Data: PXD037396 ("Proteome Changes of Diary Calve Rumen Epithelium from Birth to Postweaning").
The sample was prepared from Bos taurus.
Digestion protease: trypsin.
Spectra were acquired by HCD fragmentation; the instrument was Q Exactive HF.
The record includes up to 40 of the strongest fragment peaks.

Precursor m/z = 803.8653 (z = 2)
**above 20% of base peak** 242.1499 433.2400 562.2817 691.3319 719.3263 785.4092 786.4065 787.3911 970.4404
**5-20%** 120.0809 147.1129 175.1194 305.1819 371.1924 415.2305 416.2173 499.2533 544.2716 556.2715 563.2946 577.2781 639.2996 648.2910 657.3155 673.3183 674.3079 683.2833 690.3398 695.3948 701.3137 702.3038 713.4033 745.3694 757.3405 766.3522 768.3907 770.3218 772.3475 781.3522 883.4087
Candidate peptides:
1) TGFSSR(cit)SLSSFGGC(cam)R: 20%
2) TGFSSRSLSSFGGC(cam)R picked at isotope +1: 10%
Deamidation and a 13C precursor both add about 1 Da.
Precursor neutral mass: 1605.716 Da
Fragment annotation (first sequence): 970.4404 = y9 | 770.3218 = y7 | 120.0809 = F immonium | 883.4087 = y8 | 175.1194 = y1 | 683.2833 = y6